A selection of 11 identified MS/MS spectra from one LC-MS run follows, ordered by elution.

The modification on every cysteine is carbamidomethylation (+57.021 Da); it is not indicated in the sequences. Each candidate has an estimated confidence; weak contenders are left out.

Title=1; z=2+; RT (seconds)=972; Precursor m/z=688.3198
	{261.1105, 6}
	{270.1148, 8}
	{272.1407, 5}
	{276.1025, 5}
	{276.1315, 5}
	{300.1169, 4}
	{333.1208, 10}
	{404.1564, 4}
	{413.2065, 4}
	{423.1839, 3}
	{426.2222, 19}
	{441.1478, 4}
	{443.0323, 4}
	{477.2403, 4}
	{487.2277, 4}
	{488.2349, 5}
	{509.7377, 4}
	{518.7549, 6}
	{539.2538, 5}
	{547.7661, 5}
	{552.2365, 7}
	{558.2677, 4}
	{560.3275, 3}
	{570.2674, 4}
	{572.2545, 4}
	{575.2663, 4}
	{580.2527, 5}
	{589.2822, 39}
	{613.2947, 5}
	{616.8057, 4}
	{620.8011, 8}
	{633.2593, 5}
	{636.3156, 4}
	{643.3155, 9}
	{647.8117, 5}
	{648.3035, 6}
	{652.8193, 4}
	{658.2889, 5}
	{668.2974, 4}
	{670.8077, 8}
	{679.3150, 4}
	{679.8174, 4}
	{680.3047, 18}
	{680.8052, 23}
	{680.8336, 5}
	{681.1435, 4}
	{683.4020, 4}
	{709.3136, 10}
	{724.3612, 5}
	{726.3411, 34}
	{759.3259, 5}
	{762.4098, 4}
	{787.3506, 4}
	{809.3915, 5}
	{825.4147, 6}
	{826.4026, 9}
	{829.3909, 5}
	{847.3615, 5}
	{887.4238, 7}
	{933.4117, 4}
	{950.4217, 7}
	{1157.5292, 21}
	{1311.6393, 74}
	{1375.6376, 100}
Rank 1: AFGM(ox)QVHYHNR (confidence 99%)
Calculated mass: 1374.6251 Da; Intensity explained: 47%; Cleavages seen: 7 of 10; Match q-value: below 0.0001; Measured neutral mass: 1374.625 Da; Order taken from the database: A1-F2, H9-R11
Assigned peaks: p+ 1375.6376 | y(4)+ 589.2822 | y(5)+ 726.3411 | y(9)+ 1157.5292 | y(3)+ 426.2222 | int(GM(ox)Q) 333.1208 | y(5)-NH3+ 709.3136 | b(8)+ 950.4217 | y(6)+ 825.4147 | b(6)-NH3+ 633.2593 | y(2)-NH3+ 272.1407 | b(3)+ 276.1315 | y(7)++ 477.2403 | y(4)-NH3+ 572.2545 | p-NH3++ 679.8174 | b(7)+ 787.3506 | y(6)++ 413.2065 | b(5)-CH4SO+ 487.2277 | p-H2O++ 679.3150

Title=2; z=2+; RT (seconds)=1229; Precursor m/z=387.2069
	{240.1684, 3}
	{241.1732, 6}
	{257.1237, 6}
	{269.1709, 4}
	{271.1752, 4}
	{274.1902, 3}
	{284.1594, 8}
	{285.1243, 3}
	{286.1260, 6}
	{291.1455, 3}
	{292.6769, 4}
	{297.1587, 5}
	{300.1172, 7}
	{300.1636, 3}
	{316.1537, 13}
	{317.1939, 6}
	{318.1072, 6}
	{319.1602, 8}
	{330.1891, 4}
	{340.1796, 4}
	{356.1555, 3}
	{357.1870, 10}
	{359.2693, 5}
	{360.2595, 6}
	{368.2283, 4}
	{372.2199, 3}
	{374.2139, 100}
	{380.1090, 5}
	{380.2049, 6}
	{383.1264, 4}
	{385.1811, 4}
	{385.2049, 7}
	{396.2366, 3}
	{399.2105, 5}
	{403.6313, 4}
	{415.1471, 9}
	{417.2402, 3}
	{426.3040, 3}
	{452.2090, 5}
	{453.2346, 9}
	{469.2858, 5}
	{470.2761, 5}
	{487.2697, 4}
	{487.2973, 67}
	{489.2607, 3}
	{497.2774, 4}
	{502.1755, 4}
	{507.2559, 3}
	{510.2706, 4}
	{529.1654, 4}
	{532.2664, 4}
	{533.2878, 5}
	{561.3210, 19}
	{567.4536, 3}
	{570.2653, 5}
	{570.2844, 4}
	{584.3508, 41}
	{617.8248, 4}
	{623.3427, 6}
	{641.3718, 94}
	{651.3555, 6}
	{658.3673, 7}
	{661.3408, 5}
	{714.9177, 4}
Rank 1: DPSDIVK (confidence 90%)
Calculated mass: 772.3967 Da; Intensity explained: 8%; Cleavages seen: 4 of 6; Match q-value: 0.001; Measured neutral mass: 772.399 Da; Order taken from the database: I5-K7
Assigned peaks: y(5)+ 561.3210 | b(4)+ 415.1471 | y(6)+ 658.3673 | b(3)+ 300.1172 | y(3)+ 359.2693

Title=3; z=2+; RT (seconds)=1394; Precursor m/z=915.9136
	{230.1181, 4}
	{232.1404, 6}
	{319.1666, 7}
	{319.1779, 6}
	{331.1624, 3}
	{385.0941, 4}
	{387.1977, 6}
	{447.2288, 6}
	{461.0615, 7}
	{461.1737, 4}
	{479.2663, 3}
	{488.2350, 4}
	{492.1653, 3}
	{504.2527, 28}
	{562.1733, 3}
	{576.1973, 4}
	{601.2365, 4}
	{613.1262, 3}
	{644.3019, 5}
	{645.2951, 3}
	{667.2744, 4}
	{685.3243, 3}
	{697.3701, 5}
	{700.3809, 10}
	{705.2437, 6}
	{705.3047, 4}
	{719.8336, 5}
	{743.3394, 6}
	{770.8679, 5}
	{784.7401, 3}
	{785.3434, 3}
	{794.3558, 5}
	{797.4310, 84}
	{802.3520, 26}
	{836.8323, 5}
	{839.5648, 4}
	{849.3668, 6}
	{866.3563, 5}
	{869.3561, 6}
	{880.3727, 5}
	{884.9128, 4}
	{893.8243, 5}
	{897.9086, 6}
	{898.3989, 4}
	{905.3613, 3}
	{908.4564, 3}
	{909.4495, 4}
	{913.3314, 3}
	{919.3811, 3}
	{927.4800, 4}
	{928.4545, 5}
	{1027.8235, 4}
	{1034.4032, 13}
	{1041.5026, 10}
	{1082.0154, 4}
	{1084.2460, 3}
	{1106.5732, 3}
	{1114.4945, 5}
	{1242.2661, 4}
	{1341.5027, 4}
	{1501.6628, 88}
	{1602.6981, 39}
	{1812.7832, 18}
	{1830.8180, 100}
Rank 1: VETPDTM(ox)DEPPVGQSGR (confidence 99%)
Calculated mass: 1829.8102 Da; Intensity explained: 64%; Cleavages seen: 11 of 16; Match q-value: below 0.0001; Measured neutral mass: 1829.813 Da; Order taken from the database: V1-E2, P4-D5, T6-M7, P11-V12, G16-R17
Assigned peaks: p+ 1830.8180 | y(14)+ 1501.6628 | y(8)+ 797.4310 | y(15)+ 1602.6981 | y(5)+ 504.2527 | b(9)+ 1034.4032 | y(10)+ 1041.5026 | y(7)+ 700.3809 | int(PDTM(ox)DE) 705.2437 | y(3)+ 319.1779 | y(2)+ 232.1404 | y(4)+ 447.2288 | int(PDTM(ox)) 461.1737 | int(PDTM(ox)D) 576.1973 | y(9)-NH3+ 909.4495 | b(8)+ 905.3613 | y(9)-H2O+ 908.4564 | y(12)++ 645.2951 | int(PPVGQ) 479.2663

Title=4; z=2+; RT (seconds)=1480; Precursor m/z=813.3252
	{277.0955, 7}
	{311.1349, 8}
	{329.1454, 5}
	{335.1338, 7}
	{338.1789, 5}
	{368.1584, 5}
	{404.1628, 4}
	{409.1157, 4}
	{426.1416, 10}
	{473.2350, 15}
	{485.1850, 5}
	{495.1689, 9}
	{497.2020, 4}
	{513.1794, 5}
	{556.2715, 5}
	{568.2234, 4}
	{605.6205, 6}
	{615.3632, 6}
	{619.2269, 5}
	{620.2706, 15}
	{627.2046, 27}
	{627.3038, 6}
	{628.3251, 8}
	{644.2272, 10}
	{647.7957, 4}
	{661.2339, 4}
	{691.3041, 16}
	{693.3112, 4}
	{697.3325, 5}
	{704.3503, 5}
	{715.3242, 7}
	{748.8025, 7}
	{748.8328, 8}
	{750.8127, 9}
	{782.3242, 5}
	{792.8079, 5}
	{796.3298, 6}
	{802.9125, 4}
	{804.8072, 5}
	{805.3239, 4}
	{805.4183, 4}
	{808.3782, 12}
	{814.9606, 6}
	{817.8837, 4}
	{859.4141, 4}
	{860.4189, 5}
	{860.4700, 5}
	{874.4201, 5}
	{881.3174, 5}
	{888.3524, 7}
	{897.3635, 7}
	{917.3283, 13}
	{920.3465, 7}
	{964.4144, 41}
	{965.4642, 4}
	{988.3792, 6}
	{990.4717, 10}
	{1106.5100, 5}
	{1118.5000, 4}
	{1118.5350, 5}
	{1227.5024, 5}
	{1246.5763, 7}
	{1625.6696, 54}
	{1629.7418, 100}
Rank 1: EPGCSMCLAM(ox)NPDK (confidence 90%)
Calculated mass: 1624.6354 Da; Intensity explained: 22%; Cleavages seen: 5 of 13; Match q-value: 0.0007; Measured neutral mass: 1624.636 Da; Order taken from the database: P2-M6, C7-L8, N11-K14
Assigned peaks: y(8)+ 964.4144 | y(6)+ 691.3041 | y(4)+ 473.2350 | y(5)+ 620.2706 | b(8)-H2O+ 917.3283 | b(4)-H2O+ 426.1416 | y(13)++ 748.8025 | b(5)-H2O+ 513.1794 | y(5)-CH4SO+ 556.2715 | p-NH3++ 804.8072 | y(10)-CH4SO+ 1118.5000

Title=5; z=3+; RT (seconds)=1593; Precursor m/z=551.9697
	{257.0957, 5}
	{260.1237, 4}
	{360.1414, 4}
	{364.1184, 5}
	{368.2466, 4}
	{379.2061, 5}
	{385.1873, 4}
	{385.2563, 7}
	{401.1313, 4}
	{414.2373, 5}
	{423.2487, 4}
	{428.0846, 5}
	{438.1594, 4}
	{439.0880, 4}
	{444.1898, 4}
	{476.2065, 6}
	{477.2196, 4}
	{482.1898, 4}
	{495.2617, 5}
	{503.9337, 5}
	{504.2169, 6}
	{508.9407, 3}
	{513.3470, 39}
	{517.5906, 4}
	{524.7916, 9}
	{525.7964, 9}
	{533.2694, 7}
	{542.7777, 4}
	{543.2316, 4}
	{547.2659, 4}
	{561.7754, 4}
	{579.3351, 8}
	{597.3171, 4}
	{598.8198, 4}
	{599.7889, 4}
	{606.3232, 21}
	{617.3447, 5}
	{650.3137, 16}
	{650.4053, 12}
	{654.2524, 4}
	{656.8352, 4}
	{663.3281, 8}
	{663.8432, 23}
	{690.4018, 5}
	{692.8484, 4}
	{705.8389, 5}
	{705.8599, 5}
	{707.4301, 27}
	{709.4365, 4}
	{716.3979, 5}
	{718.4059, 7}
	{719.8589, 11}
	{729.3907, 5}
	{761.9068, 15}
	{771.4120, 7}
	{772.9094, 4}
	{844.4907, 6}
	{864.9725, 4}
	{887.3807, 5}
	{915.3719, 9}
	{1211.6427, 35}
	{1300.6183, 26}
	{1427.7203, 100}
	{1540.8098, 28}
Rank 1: ILTDYGFHGHPLRK (confidence 99%)
Calculated mass: 1652.8787 Da; Intensity explained: 55%; Cleavages seen: 10 of 13; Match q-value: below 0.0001; Measured neutral mass: 1652.887 Da; Order taken from the database: P11-K14
Assigned peaks: y(12)+ 1427.7203 | y(4)+ 513.3470 | y(10)+ 1211.6427 | y(13)+ 1540.8098 | y(6)+ 707.4301 | y(11)++ 663.8432 | b(5)+ 606.3232 | y(13)-H2O++ 761.9068 | y(5)+ 650.4053 | y(9)++ 524.7916 | b(6)+ 663.3281 | y(7)+ 844.4907 | y(12)-NH3++ 705.8389 | y(6)-NH3+ 690.4018 | y(7)-NH3++ 414.2373

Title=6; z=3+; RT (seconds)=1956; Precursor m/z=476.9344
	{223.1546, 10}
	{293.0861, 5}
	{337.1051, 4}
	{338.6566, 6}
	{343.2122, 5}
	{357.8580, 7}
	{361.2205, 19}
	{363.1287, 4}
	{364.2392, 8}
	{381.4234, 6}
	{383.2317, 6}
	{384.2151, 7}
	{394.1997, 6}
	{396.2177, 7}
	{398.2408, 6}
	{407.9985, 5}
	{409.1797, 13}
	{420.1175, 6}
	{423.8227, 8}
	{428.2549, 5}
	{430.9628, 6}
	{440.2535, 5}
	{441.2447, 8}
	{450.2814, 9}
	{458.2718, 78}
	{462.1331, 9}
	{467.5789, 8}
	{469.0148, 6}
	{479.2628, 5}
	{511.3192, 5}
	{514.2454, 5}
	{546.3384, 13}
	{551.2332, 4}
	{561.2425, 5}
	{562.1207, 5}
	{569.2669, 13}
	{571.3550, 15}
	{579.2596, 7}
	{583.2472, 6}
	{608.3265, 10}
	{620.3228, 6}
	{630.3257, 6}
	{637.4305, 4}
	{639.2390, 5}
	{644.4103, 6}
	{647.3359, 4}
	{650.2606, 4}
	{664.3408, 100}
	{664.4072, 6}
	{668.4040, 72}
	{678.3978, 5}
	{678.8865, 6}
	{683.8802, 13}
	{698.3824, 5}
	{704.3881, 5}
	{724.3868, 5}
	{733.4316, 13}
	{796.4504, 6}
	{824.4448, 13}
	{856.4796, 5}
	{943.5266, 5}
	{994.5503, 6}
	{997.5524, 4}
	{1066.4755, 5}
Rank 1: LHLNEGPPLPVSR (confidence 99%)
Calculated mass: 1427.7885 Da; Intensity explained: 49%; Cleavages seen: 6 of 12; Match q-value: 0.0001; Measured neutral mass: 1427.781 Da; Order taken from the database: L1-L3, N4-G6, V11-R13
Assigned peaks: b(6)+ 664.3408 | y(4)+ 458.2718 | y(6)+ 668.4040 | y(3)+ 361.2205 | y(5)+ 571.3550 | a(2)+ 223.1546 | b(3)+ 364.2392 | y(4)-NH3+ 441.2447 | y(7)++ 383.2317 | y(4)-H2O+ 440.2535 | y(3)-H2O+ 343.2122

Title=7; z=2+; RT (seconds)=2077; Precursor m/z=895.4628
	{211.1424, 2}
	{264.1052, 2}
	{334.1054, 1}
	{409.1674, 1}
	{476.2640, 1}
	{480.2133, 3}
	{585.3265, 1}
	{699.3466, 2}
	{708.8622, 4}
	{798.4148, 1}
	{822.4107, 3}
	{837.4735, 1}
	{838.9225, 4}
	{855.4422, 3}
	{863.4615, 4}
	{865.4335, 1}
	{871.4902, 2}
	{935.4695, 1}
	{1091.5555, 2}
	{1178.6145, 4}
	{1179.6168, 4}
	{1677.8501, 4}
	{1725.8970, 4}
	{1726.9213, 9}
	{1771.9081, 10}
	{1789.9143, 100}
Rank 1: LPYTHSGVLASALAM(ox)DK (confidence 99%)
Calculated mass: 1788.9080 Da; Intensity explained: 80%; Cleavages seen: 9 of 16; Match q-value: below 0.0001; Measured neutral mass: 1788.911 Da; Order taken from the database: T4-H5, G7-V8, A10-L13, M15-K17
Assigned peaks: p+ 1789.9143 | b(12)-H2O+ 1179.6168 | p-CH4SO++ 863.4615 | y(14)++ 708.8622 | y(12)+ 1178.6145 | y(16)++ 838.9225 | b(8)+ 855.4422 | y(8)+ 822.4107 | y(4)+ 480.2133 | b(2)+ 211.1424 | b(6)+ 699.3466 | y(9)-CH4SO+ 871.4902 | y(11)+ 1091.5555 | y(3)+ 409.1674 | y(9)+ 935.4695

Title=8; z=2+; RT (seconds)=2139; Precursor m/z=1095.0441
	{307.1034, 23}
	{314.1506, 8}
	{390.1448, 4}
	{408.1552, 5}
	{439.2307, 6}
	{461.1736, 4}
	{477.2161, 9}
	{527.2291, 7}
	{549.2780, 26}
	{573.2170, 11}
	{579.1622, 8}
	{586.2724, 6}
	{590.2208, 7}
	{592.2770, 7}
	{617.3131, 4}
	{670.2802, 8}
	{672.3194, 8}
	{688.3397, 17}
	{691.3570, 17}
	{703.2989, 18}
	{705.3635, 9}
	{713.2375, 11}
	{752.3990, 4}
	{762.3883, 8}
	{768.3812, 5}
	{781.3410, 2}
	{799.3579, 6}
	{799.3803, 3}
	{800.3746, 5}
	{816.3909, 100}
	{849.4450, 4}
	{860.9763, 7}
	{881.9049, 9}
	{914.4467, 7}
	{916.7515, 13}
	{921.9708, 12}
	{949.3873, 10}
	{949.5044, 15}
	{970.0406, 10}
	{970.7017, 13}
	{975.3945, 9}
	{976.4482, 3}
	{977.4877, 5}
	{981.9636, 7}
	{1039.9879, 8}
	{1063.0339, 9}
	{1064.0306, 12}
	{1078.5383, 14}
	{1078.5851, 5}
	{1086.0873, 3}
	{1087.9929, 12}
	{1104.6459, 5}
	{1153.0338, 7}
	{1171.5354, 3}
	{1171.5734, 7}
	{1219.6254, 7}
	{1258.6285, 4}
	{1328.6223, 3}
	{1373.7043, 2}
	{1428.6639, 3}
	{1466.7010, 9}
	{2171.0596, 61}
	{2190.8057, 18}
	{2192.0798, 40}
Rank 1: IIAEM(ox)NQPGSGVDVAAATAAMR (confidence 90%)
Calculated mass: 2188.0616 Da; Intensity explained: 31%; Cleavages seen: 9 of 21; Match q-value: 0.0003; Measured neutral mass: 2188.074 Da; Order taken from the database: A3-E4, M5-N6, P8-G9, S10-D13, T18-R22
Assigned peaks: b(7)+ 816.3909 | y(5)+ 549.2780 | y(7)+ 691.3570 | b(6)+ 688.3397 | y(18)++ 881.9049 | y(8)+ 762.3883 | y(20)++ 981.9636 | y(13)+ 1219.6254 | b(7)-NH3+ 799.3579 | b(7)-CH4SO+ 752.3990 | y(14)-H2O+ 1258.6285 | int(M(ox)NQ) 390.1448 | b(8)-CH4SO+ 849.4450 | y(17)-H2O++ 799.3803 | b(13)+ 1328.6223 | y(15)+ 1373.7043

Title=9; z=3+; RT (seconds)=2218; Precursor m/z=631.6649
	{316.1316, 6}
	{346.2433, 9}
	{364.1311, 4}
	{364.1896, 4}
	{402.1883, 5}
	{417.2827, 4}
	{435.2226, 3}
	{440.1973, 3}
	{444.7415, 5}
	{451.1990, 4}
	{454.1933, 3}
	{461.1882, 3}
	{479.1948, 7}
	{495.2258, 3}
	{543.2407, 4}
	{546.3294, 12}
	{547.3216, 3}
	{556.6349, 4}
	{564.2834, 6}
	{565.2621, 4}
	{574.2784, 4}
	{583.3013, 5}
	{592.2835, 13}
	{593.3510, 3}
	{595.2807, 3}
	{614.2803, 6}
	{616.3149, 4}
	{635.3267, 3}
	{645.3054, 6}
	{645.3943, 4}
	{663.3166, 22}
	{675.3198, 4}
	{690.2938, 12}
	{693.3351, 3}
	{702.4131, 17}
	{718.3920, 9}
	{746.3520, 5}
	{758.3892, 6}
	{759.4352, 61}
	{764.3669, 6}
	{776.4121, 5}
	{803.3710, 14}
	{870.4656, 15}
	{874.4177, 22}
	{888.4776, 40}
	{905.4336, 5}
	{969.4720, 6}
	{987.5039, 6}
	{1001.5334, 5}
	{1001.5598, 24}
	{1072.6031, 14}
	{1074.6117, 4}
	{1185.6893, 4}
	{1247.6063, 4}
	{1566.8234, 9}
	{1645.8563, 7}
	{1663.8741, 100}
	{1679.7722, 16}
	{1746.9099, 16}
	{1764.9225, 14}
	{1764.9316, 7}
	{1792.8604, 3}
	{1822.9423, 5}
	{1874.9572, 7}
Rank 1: AGTPMSYLALEGGVEAAKK (confidence 99%)
Calculated mass: 1891.9713 Da; Intensity explained: 75%; Cleavages seen: 14 of 18; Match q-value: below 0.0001; Measured neutral mass: 1891.973 Da; Order taken from the database: A1-G2, S6-Y7, A17-K19
Assigned peaks: y(16)+ 1663.8741 | y(8)+ 759.4352 | y(9)+ 888.4776 | y(10)+ 1001.5598 | int(PMSYLA) 663.3166 | b(9)-H2O+ 874.4177 | y(7)+ 702.4131 | y(17)-H2O+ 1746.9099 | y(9)-H2O+ 870.4656 | y(17)+ 1764.9225 | b(8)-H2O+ 803.3710 | y(11)+ 1072.6031 | int(PMSYL) 592.2835 | y(5)+ 546.3294 | b(7)-H2O+ 690.2938 | y(3)+ 346.2433 | y(14)++ 718.3920 | y(15)+ 1566.8234 | y(16)-H2O+ 1645.8563 | int(PMSY) 479.1948 | int(PMS) 316.1316 | b(10)-H2O+ 987.5039 | y(9)++ 444.7415 | y(4)+ 417.2827 | y(6)+ 645.3943 | y(12)+ 1185.6893 | int(SYL) 364.1896 | int(SYLA) 435.2226 | int(MSYL) 495.2258 | b(5)-H2O+ 440.1973 | y(12)++ 593.3510

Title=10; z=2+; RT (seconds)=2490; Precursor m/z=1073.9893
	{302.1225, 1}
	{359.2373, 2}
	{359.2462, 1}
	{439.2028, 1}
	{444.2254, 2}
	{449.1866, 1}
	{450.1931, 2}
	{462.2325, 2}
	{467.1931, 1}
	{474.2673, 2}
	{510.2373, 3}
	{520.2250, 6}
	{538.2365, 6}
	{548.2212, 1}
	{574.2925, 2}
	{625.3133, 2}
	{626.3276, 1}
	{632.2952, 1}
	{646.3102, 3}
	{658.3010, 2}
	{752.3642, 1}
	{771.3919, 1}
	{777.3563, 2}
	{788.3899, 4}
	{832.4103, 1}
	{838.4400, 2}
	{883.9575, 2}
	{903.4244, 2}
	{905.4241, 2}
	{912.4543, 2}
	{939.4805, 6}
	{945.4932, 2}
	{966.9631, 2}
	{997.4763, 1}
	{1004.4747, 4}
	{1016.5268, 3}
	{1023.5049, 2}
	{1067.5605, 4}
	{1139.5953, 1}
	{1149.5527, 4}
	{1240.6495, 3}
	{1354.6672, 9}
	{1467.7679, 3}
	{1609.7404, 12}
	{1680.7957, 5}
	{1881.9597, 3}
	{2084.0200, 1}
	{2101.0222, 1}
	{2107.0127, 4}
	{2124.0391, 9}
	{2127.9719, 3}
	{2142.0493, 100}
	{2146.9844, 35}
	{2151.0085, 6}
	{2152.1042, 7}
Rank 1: SMTFAPSM(ox)DFALGETADAIR (confidence 90%)
Calculated mass: 2145.9711 Da; Intensity explained: 8%; Cleavages seen: 7 of 19; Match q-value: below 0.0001; Measured neutral mass: 2145.964 Da; Order taken from the database: S1-F4, P6-F10, G13-A16, A18-R20
Assigned peaks: y(15)+ 1609.7404 | y(10)+ 1016.5268 | y(17)-H2O++ 905.4241 | y(4)+ 474.2673 | y(3)+ 359.2373 | y(9)+ 945.4932 | y(8)+ 832.4103 | b(4)+ 467.1931 | b(4)-H2O+ 449.1866

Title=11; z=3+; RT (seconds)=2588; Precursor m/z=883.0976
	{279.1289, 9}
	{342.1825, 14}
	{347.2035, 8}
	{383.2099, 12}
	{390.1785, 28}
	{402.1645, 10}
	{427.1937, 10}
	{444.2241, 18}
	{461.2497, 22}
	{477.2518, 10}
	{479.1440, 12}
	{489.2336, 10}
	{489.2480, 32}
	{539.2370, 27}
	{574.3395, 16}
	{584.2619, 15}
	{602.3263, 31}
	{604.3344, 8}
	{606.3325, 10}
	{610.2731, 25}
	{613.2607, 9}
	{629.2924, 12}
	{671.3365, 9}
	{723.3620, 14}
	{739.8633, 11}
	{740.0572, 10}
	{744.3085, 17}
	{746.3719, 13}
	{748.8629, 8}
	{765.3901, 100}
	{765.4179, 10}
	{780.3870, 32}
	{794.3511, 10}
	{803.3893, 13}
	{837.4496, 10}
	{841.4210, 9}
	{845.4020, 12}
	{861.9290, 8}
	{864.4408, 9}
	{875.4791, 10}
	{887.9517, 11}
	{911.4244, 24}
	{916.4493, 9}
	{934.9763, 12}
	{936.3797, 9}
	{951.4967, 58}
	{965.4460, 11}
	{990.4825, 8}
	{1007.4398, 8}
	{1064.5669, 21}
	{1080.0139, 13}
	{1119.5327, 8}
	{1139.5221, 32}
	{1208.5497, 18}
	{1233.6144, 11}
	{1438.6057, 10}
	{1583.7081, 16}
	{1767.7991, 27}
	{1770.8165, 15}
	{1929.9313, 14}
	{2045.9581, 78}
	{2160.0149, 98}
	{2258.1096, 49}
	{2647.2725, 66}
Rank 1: FGGQVLDTM(ox)DIENFISVPHTEGPK (confidence 90%)
Calculated mass: 2646.2636 Da; Intensity explained: 44%; Cleavages seen: 8 of 23; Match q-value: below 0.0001; Measured neutral mass: 2646.271 Da; Order taken from the database: F1-Q4, D7-M9, D10-N13, S16-V17, P18-K24
Assigned peaks: y(7)+ 765.3901 | y(18)+ 2045.9581 | p+ 2647.2725 | y(9)+ 951.4967 | y(20)+ 2258.1096 | b(5)+ 489.2480 | b(6)+ 602.3263 | b(4)+ 390.1785 | a(5)+ 461.2497 | y(10)+ 1064.5669 | b(14)+ 1583.7081 | a(6)+ 574.3395 | y(19)++ 1080.0139 | int(DTM(ox)D) 479.1440 | b(9)+ 965.4460 | y(11)++ 606.3325

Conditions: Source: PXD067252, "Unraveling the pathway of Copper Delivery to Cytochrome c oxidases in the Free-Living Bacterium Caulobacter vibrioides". The sample comes from Caulobacter vibrioides NA1000. Sample conditions: strain: NA1000; material: whole cells. The protein sample was treated with trypsin for digestion. Instrument | timsTOF Pro.